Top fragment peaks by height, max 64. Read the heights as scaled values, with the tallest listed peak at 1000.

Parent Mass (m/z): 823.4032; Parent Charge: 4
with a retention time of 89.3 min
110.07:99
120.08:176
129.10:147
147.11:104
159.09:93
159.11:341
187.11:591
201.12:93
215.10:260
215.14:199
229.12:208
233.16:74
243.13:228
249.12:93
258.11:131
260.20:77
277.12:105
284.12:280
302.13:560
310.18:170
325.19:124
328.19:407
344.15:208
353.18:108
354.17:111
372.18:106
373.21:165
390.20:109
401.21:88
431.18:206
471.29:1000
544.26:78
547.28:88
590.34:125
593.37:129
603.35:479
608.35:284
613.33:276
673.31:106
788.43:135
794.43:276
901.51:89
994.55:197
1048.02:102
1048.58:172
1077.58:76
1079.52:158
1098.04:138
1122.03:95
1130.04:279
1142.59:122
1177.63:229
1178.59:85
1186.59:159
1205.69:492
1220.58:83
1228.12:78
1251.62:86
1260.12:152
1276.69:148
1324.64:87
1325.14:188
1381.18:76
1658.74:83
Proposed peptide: VSDVELEFLTGSNKIDDESAM(ox)SLWHPNLK
Match confidence: firm
Lower-ranked matches: none in contention
Mods: oxidation on M21 | Precursor error: +0.7 ppm | Share of listed intensity explained: 67% | Bond coverage: 16 of 28 | Order not shown by the fragments: V1-S2, G11-I15, D16-M21, S22-L23, P26-N27
Peak labels:
110.07:99 [imm H]
120.08:176 [imm F]
129.10:147 [y1-H2O]
147.11:104 [y1]
159.09:93 [imm W]
159.11:341 [a2]
187.11:591 [b2]
201.12:93 [int. SL]
215.10:260 [int. DV]
215.14:199 [int. LT]
229.12:208 [int. VE]
233.16:74 [?]
243.13:228 [int. EL]
249.12:93 [int. EF-CO]
258.11:131 [?]
260.20:77 [y2]
277.12:105 [int. EF]
284.12:280 [b3-H2O]
302.13:560 [b3]
310.18:170 [?]
325.19:124 [int. PNL]
328.19:407 [?]
344.15:208 [int. DVE]
353.18:108 [?]
354.17:111 [int. ELE-H2O]
372.18:106 [int. ELE]
373.21:165 [a4]
390.20:109 [int. LEF]
401.21:88 [b4]
431.18:206 [int. SDVE]
471.29:1000 [y4]
544.26:78 [?]
547.28:88 [?]
590.34:125 [?]
593.37:129 [?]
603.35:479 [?]
608.35:284 [y5]
613.33:276 [?]
673.31:106 [?]
788.43:135 [?]
794.43:276 [y6]
901.51:89 [?]
994.55:197 [y8]
1048.02:102 [?]
1048.58:172 [?]
1077.58:76 [y9-CH4SO]
1079.52:158 [y19++]
1098.04:138 [y20-CH4SO++]
1122.03:95 [?]
1130.04:279 [y20++]
1142.59:122 [?]
1177.63:229 [?]
1178.59:85 [?]
1186.59:159 [y21++]
1205.69:492 [?]
1220.58:83 [?]
1228.12:78 [y22-CH4SO++]
1251.62:86 [y22-NH3++]
1260.12:152 [y22++]
1276.69:148 [?]
1324.64:87 [y23++]
1325.14:188 [y23++ isotope]
1381.18:76 [y24++]
1658.74:83 [y14]

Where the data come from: Material from Solanum lycopersicum was analysed. Sample conditions: strain: Micro-Tom; material: stamens from 10 mm floral buds. Protein digestion was performed with trypsin. The instrument in this experiment was Q Exactive.